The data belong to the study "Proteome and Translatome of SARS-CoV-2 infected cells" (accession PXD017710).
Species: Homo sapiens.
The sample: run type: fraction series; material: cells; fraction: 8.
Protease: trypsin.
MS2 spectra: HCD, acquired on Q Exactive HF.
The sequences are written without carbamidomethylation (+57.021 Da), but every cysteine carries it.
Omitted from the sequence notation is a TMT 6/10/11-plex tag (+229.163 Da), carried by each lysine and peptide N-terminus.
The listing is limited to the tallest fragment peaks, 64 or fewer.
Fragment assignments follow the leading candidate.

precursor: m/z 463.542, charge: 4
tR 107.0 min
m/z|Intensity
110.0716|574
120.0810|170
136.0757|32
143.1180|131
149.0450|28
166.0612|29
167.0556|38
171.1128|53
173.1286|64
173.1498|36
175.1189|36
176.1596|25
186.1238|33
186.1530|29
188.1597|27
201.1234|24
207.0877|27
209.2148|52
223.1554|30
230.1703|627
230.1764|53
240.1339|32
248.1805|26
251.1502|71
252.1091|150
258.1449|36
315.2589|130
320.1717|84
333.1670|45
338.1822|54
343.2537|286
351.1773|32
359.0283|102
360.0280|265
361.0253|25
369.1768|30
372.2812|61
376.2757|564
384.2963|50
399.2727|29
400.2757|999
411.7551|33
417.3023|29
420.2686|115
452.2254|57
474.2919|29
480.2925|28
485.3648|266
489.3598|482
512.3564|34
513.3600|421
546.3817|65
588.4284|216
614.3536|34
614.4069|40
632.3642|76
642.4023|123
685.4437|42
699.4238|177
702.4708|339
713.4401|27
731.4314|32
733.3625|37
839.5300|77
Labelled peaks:
immonium H	110.07
int GI-CO	143.12
int GI	171.11
int LS-CO	173.13
int LS	201.12
int LH-CO	223.16
cleaved tag	230.17
int GLS-H2O	240.13
int LH	251.15
int HN	252.11
int GLS	258.14
a1	315.26
int SLH-H2O	320.17
int SLH	338.18
b1	343.25
int HNV	351.18
a2	372.28
y1	376.28
b2	400.28
y5-NH3++	411.76
y5++	420.27
int SLHN	452.23
a3	485.36
y2	489.36
b3	513.36
y3	588.43
a4	614.41
b10++	632.36
b4	642.40
y4-NH3	685.44
b5	699.42
y4	702.47
y5	839.53
ID: LGIEGLSLHNVLK - 0.99
Calculated mass: 1850.1395 Da
Intensity explained: 81%
Bonds covered: 10 of 12
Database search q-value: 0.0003
Protein match: UDP-glucose:glycoprotein glucosyltransferase 1 (UGGT1, Q9NYU2)
Location: 427-439
Species: Homo sapiens